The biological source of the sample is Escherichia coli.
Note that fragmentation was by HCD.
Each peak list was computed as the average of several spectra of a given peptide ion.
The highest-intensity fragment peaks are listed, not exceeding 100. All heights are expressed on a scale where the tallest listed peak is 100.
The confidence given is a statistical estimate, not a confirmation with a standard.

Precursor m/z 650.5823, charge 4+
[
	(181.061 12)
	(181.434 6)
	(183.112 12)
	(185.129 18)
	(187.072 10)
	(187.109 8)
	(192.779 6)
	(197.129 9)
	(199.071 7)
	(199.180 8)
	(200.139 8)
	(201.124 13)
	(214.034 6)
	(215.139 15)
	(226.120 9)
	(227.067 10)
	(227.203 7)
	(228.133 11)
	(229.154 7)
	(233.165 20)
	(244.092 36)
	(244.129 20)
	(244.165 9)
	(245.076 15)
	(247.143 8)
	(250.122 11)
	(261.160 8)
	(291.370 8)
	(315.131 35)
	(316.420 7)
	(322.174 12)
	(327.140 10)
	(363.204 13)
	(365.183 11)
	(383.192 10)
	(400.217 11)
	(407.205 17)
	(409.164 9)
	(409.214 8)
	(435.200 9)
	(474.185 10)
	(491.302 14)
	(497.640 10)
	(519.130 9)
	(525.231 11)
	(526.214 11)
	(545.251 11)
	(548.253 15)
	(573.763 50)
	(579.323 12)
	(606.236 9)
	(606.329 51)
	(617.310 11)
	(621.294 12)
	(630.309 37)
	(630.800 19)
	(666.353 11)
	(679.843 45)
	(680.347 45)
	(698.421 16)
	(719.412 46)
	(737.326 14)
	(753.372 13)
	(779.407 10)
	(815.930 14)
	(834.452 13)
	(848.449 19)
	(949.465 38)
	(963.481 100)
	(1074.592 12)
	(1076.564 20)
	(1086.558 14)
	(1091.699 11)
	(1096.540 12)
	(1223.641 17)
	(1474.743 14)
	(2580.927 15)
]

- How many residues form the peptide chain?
  It has 23 residues.

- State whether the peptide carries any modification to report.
  No, none to report.

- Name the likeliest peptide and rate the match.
  QDAIDAVEQHGIVFIDEIDKICK, very strong, 99%

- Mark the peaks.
  y8 (963.481) | y5 (606.329) | b11-H2O²⁺ (573.763) | y6 (719.412) | b13-H2O²⁺+i (680.347) | b13-H2O²⁺ (679.843) | b12-H2O²⁺ (630.309) | b2 (244.092) | b3 (315.131) | FI-CO internal (233.165) | DK internal (244.129) | y9 (1076.564) | y7 (848.449) | b12-NH3²⁺ (630.800) | AI internal (185.129) | y10 (1223.641) | DE internal (245.076) | y4 (491.302) | y19²⁺ (1086.558) | b14-H2O²⁺ (753.372) | y3 (363.204) | b5-H2O (525.231) | y2 (250.122) | b10-H2O²⁺ (545.251) | b5-NH3 (526.214) | DA internal (187.072) | b2-NH3 (227.067) | FI internal (261.160) | VF internal (247.143)

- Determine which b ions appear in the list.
  b2 and b3.

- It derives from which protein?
  ATP-dependent protease ATPase subunit HslU (hslU, P0A6H5), residues 241 to 263.

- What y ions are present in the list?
  y2, y3, y4, y5, y6, y7, y8, y9, y10 and y19.